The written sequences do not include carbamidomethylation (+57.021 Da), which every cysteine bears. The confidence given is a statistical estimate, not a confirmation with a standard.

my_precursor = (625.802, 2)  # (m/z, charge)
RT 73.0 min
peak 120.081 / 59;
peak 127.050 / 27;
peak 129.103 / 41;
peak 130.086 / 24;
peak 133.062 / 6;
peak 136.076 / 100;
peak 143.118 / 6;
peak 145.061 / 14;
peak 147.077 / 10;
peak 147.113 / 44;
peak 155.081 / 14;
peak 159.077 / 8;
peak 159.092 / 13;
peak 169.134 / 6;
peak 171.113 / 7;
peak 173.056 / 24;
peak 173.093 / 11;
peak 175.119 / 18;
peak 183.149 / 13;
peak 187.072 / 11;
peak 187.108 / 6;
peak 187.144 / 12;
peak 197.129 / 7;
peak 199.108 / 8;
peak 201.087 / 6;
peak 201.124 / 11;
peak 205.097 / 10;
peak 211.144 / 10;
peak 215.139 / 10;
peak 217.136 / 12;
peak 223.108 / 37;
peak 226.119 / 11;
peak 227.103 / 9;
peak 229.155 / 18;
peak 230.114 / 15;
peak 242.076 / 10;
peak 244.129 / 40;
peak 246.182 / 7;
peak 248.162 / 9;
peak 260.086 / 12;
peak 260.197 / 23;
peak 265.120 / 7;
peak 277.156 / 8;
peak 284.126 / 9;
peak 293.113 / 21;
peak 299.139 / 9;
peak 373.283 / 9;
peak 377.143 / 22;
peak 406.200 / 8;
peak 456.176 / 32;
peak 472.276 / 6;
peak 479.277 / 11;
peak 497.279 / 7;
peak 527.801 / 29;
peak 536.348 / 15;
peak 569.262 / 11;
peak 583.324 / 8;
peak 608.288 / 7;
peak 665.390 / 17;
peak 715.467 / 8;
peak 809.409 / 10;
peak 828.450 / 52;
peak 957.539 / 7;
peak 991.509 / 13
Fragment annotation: y1 = 147.113, y2 = 260.197, y3 = 373.283, y4 = 536.348, y5 = 665.390, y6 = 828.450, y7 = 991.509, b2 = 173.056, b3 = 260.086, y1-H2O = 129.103, y1-NH3 = 130.086, b3-H2O = 242.076, a2 = 145.061, internal-EYL = 406.200, internal-YYE = 456.176, internal-YEYL = 569.262, Imm-Y = 136.076
Best match: GDSYYEYLIK
Reliability: near certain, 99%
Next best: none in contention
Monoisotopic mass: 1249.5867 Da
Share of listed intensity explained: 42%
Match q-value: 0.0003
Order not shown by the fragments: G1-D2

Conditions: This one is from Sporothrix sp. The proteins had been digested by trypsin. Measured on Orbitrap Exploris 480 (HCD).